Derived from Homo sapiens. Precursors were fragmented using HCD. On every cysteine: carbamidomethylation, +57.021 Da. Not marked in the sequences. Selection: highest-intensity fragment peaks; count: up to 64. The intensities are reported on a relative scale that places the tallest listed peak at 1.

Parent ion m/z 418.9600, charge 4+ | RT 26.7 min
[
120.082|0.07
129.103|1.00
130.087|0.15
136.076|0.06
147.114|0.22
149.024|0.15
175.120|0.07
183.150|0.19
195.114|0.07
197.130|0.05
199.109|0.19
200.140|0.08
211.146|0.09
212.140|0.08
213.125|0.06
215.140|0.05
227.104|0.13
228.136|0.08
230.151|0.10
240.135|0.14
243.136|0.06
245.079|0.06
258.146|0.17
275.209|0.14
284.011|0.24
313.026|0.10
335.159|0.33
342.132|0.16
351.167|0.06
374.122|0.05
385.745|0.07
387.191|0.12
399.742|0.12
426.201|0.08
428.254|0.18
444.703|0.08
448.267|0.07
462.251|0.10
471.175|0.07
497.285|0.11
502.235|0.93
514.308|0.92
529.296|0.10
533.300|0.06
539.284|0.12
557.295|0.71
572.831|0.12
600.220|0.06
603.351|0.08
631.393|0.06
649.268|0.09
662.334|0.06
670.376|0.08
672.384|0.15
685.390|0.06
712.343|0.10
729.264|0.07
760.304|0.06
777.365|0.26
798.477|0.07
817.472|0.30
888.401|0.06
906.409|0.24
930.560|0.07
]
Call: KEGLELPEDEEEKK
Conf.: 90%
Mass error: -5.6 ppm
Bond coverage: 10 of 13
Order not shown by the fragments: K1-E2, G3-L4
Interpreted peaks: 129.103: y1-H2O, 502.235: y8++, 557.295: b5, 335.159: y8+++, 777.365: y6, 906.409: y7, 147.114: y1, 428.254: b4, 258.146: b2, 342.132: int PED, 130.087: y1-NH3, 275.209: y2, 240.135: b2-H2O, 539.284: b5-H2O, 387.191: int EEK, 230.151: a2, 670.376: b6, 444.703: y7-H2O++, 471.175: int PEDE, 729.264: int PEDEEE, 888.401: y7-H2O, 533.300: y4, 600.220: int PEDEE, 662.334: y5, 374.122: int EDE